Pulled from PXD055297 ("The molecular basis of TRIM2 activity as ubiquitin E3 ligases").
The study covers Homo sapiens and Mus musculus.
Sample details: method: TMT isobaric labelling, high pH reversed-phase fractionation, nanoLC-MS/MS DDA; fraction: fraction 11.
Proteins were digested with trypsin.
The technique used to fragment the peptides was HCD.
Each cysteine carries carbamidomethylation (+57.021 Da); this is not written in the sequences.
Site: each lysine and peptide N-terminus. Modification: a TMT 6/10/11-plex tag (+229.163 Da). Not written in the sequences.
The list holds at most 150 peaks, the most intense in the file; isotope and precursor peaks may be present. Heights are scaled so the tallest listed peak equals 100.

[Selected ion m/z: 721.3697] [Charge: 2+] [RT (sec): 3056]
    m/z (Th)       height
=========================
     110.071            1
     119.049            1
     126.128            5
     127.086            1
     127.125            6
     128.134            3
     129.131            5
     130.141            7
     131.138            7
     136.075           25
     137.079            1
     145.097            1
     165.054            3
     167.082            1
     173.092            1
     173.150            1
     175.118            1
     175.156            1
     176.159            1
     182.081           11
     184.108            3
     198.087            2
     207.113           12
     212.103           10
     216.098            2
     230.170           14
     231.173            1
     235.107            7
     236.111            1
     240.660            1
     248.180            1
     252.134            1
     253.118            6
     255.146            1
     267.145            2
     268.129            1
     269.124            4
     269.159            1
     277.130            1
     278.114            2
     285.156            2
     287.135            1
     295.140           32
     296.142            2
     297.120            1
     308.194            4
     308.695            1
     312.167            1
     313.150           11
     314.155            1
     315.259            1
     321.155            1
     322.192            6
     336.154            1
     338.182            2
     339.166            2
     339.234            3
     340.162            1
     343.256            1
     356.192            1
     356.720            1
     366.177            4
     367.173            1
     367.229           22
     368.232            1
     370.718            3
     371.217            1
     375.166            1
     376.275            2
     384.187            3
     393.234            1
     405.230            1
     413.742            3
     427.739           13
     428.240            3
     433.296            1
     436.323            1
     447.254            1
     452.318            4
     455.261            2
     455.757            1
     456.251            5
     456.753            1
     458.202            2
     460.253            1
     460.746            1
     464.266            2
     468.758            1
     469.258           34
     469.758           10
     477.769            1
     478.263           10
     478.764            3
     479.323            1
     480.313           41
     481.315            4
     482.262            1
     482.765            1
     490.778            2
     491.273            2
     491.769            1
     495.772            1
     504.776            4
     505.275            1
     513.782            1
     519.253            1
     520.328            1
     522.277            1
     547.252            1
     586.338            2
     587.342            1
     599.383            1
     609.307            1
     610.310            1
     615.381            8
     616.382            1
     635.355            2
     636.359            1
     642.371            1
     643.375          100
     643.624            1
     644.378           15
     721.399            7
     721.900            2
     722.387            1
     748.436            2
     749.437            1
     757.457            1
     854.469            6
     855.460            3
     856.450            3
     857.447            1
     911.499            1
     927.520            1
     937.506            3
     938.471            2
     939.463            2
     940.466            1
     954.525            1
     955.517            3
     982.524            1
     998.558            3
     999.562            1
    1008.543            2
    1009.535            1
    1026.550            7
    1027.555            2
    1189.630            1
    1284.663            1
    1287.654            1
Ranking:
#1 HLYPNTAYAY, 0.99
Mods: only the fixed ones | Calculated mass: 1440.7241 Da | Mass error: +0.5 ppm | Explained intensity: 77% | Bond coverage: 8 of 9 | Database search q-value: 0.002 | Termini: one end was not made by the enzyme | Stretches of unproven order: P4-N5
Fragment annotation: 182.081 -> y1, 253.118 -> y2, 367.229 -> b1, 480.313 -> b2, 643.375 -> b3, 854.469 -> b5, 427.739 -> b5++, 955.517 -> b6, 478.263 -> b6++, 1026.550 -> b7, 513.782 -> b7++, 1189.630 -> b8, 235.107 -> y2-H2O, 937.506 -> b6-H2O, 469.258 -> b6-H2O++, 1008.543 -> b7-H2O, 504.776 -> b7-H2O++, 339.234 -> a1, 452.318 -> a2, 615.381 -> a3, 927.520 -> a6, 998.558 -> a7, 145.097 -> int. TA-CO, 173.092 -> int. TA, 184.108 -> int. PN-CO, 198.087 -> int. NT-H2O, 212.103 -> int. PN, 216.098 -> int. NT, 269.124 -> int. NTA-H2O, 287.135 -> int. NTA, 295.140 -> int. PNT-H2O, 313.150 -> int. PNT, 336.154 -> int. TAY, 375.166 -> int. YPN, 384.187 -> int. PNTA, 547.252 -> int. PNTAY, 110.071 -> immonium H, 136.075 -> immonium Y, 230.170 -> intact tag, 126.128 -> reporter ion, 127.125 -> reporter ion, 128.134 -> reporter ion, 129.131 -> reporter ion, 130.141 -> reporter ion, 131.138 -> reporter ion, 137.079 -> immonium Y 13C, 231.173 -> intact tag 13C, 236.111 -> y2-H2O 13C, 296.142 -> int. PNT-H2O 13C, 314.155 -> int. PNT 13C, 368.232 -> b1 13C, 428.240 -> b5++ 13C, 469.758 -> b6-H2O++ 13C, 478.764 -> b6++ 13C, 481.315 -> b2 13C, 505.275 -> b7-H2O++ 13C, 616.382 -> a3 13C, 644.378 -> b3 13C, 999.562 -> a7 13C, 1027.555 -> b7 13C